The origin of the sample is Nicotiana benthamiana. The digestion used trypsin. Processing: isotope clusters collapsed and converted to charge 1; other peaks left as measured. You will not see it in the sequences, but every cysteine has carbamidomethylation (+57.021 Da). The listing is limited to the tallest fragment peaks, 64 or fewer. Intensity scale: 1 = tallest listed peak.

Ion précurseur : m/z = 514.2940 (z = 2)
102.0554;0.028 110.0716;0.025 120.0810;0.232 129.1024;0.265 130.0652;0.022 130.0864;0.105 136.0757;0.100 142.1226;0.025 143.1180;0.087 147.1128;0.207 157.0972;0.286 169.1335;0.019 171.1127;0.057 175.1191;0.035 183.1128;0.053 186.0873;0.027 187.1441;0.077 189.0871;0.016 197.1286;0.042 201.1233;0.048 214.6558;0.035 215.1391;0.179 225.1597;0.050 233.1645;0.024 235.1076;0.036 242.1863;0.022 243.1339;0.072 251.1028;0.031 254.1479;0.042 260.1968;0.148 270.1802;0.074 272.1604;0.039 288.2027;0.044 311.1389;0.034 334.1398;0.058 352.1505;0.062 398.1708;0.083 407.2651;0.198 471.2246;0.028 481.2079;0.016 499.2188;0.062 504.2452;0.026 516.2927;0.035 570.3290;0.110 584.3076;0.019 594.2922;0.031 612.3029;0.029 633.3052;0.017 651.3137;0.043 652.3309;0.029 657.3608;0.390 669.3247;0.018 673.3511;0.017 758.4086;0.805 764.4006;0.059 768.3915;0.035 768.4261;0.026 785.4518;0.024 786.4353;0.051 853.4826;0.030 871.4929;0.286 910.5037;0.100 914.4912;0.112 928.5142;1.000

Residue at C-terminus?
That is lysine (K).

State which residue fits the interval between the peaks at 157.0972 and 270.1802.
The gap is 113.0830, which matches leucine or isoleucine (L/I), residue mass 113.0841.

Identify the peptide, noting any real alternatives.
VGLTSYFLK, probability 99%

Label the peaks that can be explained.
- 928.5142: y8
- 758.4086: y6
- 657.3608: y5
- 157.0972: b2
- 871.4929: y7
- 129.1024: a2
- 120.0810: imm. F
- 147.1128: y1
- 407.2651: y3
- 215.1391: internal LT
- 260.1968: y2
- 570.3290: y4
- 130.0864: y1-NH3
- 136.0757: imm. Y
- 910.5037: y8-H2O
- 143.1180: internal GL-CO
- 398.1708: internal SYF
- 187.1441: internal LT-CO
- 270.1802: b3
- 499.2188: internal TSYF
- 352.1505: internal TSY
- 334.1398: internal TSY-H2O
- 171.1127: internal GL
- 254.1479: internal GLT-H2O
- 197.1286: internal LT-H2O
- 272.1604: internal GLT
- 768.3915: b7
- 311.1389: internal YF
- 251.1028: internal SY
- 853.4826: y7-H2O
- 242.1863: a3
- 189.0871: internal TS

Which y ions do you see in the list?
y1, y2, y3, y4, y5, y6, y7 and y8.

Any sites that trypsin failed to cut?
Zero.

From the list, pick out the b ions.
b2, b3 and b7.